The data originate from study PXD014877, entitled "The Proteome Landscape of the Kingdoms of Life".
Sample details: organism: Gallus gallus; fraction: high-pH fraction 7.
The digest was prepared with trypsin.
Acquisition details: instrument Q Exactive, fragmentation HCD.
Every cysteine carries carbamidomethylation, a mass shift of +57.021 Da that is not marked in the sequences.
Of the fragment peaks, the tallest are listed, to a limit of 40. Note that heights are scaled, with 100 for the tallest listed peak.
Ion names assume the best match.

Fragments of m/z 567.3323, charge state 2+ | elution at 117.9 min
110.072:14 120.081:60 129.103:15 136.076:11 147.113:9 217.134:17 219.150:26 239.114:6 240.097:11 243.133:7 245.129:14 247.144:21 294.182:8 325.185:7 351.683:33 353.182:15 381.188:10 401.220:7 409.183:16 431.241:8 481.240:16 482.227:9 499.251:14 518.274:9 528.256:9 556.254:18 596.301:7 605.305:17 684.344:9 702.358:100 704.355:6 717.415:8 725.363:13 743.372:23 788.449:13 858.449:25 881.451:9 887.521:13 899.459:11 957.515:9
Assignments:
120.081  Imm-F
129.103  y1-H2O
147.113  y1
219.150  a2
247.144  b2
717.415  y7
788.449  y8
887.521  y9
Candidate sequences:
1. VFVASLAAVEK (fairly high, 85%)
Modifications: none | Molecular formula: C53H88N12O15 | Share of listed intensity explained: 25% | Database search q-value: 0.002 | Stretches of unproven order: V1-F2, S5-E10